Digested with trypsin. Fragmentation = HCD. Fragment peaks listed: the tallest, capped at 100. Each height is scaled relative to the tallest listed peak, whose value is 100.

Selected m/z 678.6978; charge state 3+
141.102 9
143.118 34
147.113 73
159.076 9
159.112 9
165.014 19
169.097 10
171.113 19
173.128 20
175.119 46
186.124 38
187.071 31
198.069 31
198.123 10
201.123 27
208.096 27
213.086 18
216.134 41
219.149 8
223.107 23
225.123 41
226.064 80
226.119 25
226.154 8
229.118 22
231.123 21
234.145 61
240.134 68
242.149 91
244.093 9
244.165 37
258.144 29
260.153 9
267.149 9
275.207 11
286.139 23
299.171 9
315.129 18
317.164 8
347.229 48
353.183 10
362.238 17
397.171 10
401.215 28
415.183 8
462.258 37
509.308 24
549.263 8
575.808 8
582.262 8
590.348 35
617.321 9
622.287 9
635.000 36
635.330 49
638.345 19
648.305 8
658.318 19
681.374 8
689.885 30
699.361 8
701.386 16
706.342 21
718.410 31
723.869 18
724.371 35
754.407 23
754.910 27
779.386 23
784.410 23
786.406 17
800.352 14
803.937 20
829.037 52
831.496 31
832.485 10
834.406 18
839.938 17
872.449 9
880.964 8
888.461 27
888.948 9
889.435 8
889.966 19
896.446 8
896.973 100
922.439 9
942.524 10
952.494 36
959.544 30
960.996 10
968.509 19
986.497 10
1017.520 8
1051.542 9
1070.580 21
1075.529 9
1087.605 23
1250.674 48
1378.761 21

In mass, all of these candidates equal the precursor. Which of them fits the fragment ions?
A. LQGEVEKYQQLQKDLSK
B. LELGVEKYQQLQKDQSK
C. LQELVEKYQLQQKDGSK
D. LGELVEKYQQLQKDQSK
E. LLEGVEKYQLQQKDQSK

LQGEVEKYQQLQKDLSK, choice A.

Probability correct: 0.99
Interpreted peaks:
147.113 → y1
159.076 → GE-28 internal
173.128 → LS-28 internal
187.071 → GE internal
201.123 → LS internal
216.134 → y2-18
225.123 → b2-17
229.118 → EV internal
234.145 → y2
240.134 → EK-18 internal
242.149 → b2
258.144 → EK internal
286.139 → GEV internal
299.171 → b3
315.129 → QGE internal
347.229 → y3
415.183 → GEVE internal
462.258 → y4
549.263 → EKYQ internal
590.348 → y5
617.321 → y10-17^2
681.374 → y11-17^2
689.885 → y11^2
701.386 → y6-17
718.410 → y6
754.407 → y12^2
754.910 → y12^2 iso1
784.410 → b7
803.937 → y13^2
831.496 → y7
888.461 → y15-17^2
896.973 → y15^2
942.524 → y8-17
952.494 → y16-17^2
959.544 → y8
960.996 → y16^2
1070.580 → y9-17
1075.529 → b9
1087.605 → y9
1250.674 → y10
1378.761 → y11